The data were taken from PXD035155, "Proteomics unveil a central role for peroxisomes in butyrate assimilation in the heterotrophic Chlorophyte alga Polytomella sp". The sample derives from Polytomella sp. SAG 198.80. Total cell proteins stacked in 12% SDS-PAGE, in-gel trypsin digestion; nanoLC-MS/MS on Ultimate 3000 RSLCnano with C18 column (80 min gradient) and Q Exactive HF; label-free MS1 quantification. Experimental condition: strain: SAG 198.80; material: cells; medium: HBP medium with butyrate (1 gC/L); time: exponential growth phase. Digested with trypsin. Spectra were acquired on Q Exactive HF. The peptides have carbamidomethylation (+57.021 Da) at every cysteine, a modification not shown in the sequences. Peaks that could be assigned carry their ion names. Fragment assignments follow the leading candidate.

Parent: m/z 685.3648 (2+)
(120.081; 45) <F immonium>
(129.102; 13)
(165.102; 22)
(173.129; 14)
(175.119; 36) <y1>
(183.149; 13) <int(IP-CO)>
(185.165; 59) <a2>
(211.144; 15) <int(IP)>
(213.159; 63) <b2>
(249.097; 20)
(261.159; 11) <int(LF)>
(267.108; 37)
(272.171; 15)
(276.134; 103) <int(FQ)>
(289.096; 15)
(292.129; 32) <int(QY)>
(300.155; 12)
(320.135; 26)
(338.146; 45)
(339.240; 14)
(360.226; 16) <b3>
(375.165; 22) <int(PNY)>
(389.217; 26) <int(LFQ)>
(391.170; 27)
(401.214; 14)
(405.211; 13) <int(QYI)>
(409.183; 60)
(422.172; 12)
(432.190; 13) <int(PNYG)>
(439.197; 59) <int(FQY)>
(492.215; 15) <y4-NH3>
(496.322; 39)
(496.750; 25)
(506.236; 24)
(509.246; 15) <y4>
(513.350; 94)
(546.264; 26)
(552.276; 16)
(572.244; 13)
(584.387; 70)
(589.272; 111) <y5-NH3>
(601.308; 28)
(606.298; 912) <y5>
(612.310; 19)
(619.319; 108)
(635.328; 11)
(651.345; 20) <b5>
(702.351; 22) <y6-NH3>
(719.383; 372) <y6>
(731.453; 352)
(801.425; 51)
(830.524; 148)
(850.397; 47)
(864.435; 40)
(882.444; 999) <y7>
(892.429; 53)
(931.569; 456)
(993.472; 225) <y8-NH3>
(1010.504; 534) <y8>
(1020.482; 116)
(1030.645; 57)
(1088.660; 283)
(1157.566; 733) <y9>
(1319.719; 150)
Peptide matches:
1. VLFQYIPNYGR (0.99)
Mods: none; Molecular formula: C66H96N16O16; Calculated mass: 1368.7190 Da; Precursor mass error: -2.9 ppm; Intensity explained: 64%; Backbone bonds with an ion: 7 of 10; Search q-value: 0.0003; Protein: Clathrin heavy chain (PPAR00522_LOCUS12783, A0A7S0V4E8); Protein positions: 1222-1232